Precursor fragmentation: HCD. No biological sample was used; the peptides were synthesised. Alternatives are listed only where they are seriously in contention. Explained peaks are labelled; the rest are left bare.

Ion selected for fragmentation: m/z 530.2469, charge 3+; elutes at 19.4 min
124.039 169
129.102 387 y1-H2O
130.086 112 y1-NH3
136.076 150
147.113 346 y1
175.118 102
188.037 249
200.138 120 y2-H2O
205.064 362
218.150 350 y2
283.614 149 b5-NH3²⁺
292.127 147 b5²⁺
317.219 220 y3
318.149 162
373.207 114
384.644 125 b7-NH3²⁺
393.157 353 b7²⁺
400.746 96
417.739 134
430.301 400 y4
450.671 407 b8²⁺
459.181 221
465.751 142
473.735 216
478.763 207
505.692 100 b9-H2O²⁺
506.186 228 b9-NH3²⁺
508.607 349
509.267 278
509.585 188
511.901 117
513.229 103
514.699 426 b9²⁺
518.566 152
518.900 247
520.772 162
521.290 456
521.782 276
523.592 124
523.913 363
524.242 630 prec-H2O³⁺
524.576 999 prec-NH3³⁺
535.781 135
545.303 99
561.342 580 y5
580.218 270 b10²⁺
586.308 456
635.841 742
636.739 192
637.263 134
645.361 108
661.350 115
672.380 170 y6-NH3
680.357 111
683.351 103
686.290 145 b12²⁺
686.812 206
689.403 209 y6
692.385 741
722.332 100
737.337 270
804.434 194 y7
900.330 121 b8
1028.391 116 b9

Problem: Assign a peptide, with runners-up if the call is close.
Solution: KDHSDSDDQMLVAK (secure, 99%)

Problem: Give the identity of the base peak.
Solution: Peak at m/z 524.576, assigned prec-NH3³⁺: the whole peptide after loss of ammonia.

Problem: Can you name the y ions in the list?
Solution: y1, y2, y3, y4, y5, y6 and y7.